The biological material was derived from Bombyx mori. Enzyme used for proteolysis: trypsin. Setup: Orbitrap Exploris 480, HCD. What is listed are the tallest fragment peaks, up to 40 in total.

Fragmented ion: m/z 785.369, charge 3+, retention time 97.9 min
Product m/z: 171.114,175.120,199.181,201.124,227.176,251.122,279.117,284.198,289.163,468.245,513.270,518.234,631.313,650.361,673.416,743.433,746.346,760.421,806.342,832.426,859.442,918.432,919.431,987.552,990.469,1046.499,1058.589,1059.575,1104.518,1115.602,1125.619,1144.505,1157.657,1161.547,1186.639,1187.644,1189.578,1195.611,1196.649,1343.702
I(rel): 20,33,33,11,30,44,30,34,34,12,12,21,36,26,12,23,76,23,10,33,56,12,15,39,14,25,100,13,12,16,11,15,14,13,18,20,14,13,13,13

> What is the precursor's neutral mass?
2353.085 Da; that is (m/z − 1.00728) times 3.

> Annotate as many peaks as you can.
ion	m/z
internal-LG	171.114
y1	175.120
a2	251.122
b2	279.117
y2	289.163
y4	518.234
y5	631.313
y6	746.346
y7	859.442
b8	918.432
y8	990.469
b9	1046.499
y9	1104.518
y10-NH3	1144.505
y10	1161.547

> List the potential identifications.
MFLGPKEDQFGNMLDINDNR 0.99

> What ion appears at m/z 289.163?
m/z 289.163 is due to y2, that is, the last 2 residues (NR), charge 1+.

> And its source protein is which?
Uncharacterized protein (A0A8R2AQY1), residues 525 to 544.

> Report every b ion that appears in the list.
b2, b8 and b9.

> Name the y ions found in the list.
y1, y2, y4, y5, y6, y7, y8, y9 and y10.